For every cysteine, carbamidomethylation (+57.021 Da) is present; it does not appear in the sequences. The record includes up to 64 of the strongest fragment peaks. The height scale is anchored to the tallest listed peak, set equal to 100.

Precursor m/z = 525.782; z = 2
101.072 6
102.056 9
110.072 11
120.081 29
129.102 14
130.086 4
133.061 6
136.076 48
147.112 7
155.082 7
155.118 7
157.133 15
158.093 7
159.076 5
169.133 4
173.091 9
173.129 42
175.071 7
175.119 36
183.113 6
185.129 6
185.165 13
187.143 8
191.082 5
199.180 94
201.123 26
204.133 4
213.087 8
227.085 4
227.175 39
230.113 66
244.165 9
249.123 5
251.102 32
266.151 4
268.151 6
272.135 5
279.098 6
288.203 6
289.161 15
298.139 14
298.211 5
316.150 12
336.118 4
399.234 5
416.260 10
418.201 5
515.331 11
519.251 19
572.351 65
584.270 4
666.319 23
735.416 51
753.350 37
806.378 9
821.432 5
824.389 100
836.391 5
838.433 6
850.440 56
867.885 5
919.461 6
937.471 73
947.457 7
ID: LLASFTENR - 99%
Modified residues: none
Elemental formula: C46H75N13O15
Matched intensity: 46%
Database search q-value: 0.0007
Precursor neutral mass: 1049.549 Da
Stretches of unproven order: none
Peak assignments: 102.056 -> imm E; 120.081 -> imm F; 157.133 -> internal LA-CO; 158.093 -> y1-NH3; 159.076 -> internal AS; 175.119 -> y1; 185.129 -> internal LA; 199.180 -> a2; 227.175 -> b2; 249.123 -> internal FT; 272.135 -> y2-NH3; 289.161 -> y2; 298.211 -> b3; 418.201 -> y3; 519.251 -> y4; 666.319 -> y5; 753.350 -> y6; 806.378 -> y7-H2O; 824.389 -> y7; 919.461 -> y8-H2O; 937.471 -> y8

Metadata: Peptides were generated by digestion with trypsin. MS/MS on Q Exactive HF, fragmentation by HCD.